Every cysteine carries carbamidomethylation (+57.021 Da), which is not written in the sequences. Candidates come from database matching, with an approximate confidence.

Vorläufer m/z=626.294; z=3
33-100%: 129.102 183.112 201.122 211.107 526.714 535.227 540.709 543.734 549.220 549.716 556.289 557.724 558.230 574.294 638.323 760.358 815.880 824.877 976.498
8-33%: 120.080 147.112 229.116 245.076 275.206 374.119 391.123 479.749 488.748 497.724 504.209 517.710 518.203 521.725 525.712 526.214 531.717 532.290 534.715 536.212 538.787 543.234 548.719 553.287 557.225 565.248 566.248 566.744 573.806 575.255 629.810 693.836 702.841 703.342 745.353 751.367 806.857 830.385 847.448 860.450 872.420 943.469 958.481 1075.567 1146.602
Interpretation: EVEDEEAVEAKDEEKK (0.99)
PTMs: none; Formula: C77H125N19O35; Calculated mass: 1875.8585 Da; Share of listed intensity explained: 38%; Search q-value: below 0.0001; Species: Caenorhabditis elegans; Neutral mass: 1875.860 Da
Ions assigned:
129.102 y1-H2O
147.112 y1
201.122 a2
211.107 b2-H2O
229.116 b2
275.206 y2
374.119 int(EDE)
479.749 y8-H2O^2+
488.748 y8^2+
573.806 y10^2+
629.810 y11-NH3^2+
638.323 y11^2+
693.836 y12-H2O^2+
702.841 y12^2+
703.342 y12^2+ isotope
760.358 y13^2+
815.880 y14-H2O^2+
824.877 y14^2+
847.448 y7
958.481 y8-H2O
976.498 y8
1075.567 y9
1146.602 y10

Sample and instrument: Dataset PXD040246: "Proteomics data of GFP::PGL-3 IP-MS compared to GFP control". The material is from Caenorhabditis elegans. The sample: material: embryos; treatment: heat stress (26 °C); extract: GFP-Trap immunoprecipitation. The enzyme used for digestion was trypsin. The fragmentation method was HCD, and the measurements were made on Orbitrap Exploris 480.